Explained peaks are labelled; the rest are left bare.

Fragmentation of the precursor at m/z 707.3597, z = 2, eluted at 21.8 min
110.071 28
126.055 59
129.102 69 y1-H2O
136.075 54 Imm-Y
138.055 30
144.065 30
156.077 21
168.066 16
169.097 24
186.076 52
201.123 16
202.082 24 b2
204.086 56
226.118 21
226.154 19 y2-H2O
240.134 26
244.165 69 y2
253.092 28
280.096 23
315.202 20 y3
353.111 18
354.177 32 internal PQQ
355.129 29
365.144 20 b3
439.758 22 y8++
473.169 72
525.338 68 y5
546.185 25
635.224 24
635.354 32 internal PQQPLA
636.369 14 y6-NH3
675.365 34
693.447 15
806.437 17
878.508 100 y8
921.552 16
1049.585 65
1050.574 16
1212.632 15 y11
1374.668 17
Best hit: NSYGNPQQPLAPK, probability 99%
Modified residues: none
Calculated mass: 1412.7048 Da
Precursor error: +0.0 ppm
Backbone bonds with an ion: 6 of 12
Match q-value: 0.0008
Source protein: GATA zinc finger domain-containing protein 14-like (LOC103505430, A0A1S4E6S5)
Protein's organism: Diaphorina citri

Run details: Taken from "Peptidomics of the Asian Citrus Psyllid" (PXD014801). Organism(s): Diaphorina citri. No protease was used to prepare these peptides. Measurements were performed with Orbitrap Fusion Lumos as the instrument.